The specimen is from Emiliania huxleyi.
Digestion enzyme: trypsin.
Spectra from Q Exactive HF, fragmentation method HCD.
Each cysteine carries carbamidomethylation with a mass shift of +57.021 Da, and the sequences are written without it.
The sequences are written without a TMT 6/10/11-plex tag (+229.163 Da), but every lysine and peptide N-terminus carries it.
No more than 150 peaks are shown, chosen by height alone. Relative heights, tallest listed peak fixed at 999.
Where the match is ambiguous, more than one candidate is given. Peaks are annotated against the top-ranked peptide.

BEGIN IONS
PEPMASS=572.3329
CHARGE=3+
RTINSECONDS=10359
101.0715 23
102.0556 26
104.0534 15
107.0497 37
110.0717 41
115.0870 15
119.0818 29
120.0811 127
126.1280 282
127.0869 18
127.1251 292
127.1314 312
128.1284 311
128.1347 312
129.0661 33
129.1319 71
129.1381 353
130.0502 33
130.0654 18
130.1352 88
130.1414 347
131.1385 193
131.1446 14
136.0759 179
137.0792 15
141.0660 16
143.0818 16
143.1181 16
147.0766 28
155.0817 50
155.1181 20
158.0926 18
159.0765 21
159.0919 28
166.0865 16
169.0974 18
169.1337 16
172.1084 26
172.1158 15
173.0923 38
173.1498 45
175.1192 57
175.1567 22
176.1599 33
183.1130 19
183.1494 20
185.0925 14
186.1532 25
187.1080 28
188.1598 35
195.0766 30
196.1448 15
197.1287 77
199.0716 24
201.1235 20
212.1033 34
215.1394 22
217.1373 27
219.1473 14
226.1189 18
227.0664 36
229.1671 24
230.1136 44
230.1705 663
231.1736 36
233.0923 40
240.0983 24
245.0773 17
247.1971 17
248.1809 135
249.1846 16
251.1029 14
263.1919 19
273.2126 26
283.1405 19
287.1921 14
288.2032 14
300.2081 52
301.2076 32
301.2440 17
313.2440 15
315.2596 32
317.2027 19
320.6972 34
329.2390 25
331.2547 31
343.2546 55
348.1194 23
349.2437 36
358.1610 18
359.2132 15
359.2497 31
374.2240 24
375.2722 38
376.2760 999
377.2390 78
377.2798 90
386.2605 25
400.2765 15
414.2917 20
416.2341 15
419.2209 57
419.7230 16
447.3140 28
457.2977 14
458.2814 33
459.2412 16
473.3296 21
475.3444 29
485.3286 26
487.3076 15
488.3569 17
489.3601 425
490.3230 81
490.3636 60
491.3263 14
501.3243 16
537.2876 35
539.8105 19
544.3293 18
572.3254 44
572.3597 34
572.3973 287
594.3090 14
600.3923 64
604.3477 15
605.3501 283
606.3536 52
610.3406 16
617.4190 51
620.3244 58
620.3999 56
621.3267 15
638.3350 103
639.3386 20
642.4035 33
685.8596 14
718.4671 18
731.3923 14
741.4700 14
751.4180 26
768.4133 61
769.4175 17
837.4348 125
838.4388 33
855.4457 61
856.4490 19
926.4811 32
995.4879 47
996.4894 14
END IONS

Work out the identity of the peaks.
m/z 376.2760: y1+ +K
m/z 489.3601: y2+ +L
m/z 617.4190: y3+ +Q
m/z 718.4671: y4+ +T
m/z 377.2390: b1+ +F
m/z 490.3230: b2+ +I
m/z 605.3501: b3+ +D
m/z 768.4133: b4+ +Y
m/z 855.4457: b5+ +S
m/z 926.4811: b6+ +A
m/z 359.2497: y1-NH3+
m/z 600.3923: y3-NH3+
m/z 837.4348: b5-H2O+
m/z 349.2437: a1+
m/z 115.0870: int AA-CO
m/z 141.0660: int SA-H2O
m/z 143.0818: int AA
m/z 155.0817: int AT-H2O
m/z 159.0765: int SA
m/z 173.0923: int AT
m/z 212.1033: int TQ-H2O
m/z 230.1136: int TQ
m/z 233.0923: int YS-H2O
m/z 251.1029: int YS
m/z 101.0715: Imm-Q
m/z 120.0811: Imm-F
m/z 136.0759: Imm-Y
m/z 230.1705: intact tag
m/z 126.1280: reporter ion
m/z 127.1251: reporter ion
m/z 127.1314: reporter ion
m/z 128.1284: reporter ion
m/z 128.1347: reporter ion
m/z 129.1319: reporter ion
m/z 129.1381: reporter ion
m/z 130.1352: reporter ion
m/z 130.1414: reporter ion
m/z 131.1385: reporter ion
m/z 131.1446: reporter ion
m/z 137.0792: Imm-Y M+1
m/z 231.1736: intact tag M+1
m/z 377.2798: y1+ M+1
m/z 490.3636: y2+ M+1
m/z 491.3263: b2+ M+1
m/z 606.3536: b3+ M+1
m/z 769.4175: b4+ M+1
m/z 838.4388: b5-H2O+ M+1
m/z 856.4490: b5+ M+1

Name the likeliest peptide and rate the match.
* FIDYSAATQLK | 99%

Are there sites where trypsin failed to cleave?
Missed cleavages: none.

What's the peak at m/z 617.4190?
Identity of m/z 617.4190: y3+ - the last 3 residues (QLK), charge 1+.

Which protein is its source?
ATP synthase O subunit mitochondrial (EMIHUDRAFT_456269, R1D9U1), residues 171 to 181.